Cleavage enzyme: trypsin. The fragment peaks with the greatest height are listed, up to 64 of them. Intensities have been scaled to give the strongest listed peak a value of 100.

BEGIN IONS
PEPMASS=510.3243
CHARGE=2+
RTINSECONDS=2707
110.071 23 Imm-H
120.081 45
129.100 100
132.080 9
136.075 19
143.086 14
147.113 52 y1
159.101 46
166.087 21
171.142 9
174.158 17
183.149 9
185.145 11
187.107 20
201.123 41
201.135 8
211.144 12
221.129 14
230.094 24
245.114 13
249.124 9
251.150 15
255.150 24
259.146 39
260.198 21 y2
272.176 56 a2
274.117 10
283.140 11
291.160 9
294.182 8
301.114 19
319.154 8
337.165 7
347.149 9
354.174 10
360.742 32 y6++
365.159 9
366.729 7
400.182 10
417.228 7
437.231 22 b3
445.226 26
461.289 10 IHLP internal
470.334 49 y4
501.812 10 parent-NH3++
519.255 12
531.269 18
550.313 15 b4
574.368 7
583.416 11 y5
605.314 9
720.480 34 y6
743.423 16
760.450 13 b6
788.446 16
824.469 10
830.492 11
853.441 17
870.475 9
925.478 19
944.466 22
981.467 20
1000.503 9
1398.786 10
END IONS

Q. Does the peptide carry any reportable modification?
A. Modifications to report: none.

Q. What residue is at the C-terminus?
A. It is lysine (K).

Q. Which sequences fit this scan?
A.
* WIHLPIIK [secure, 98%]

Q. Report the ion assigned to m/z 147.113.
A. Peak at m/z 147.113, assigned y1: the last residue (K), charge 1+.

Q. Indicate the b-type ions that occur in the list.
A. b3, b4 and b6.

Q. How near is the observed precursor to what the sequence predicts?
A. m/z (calc) = 510.3237; error = +1.2 ppm.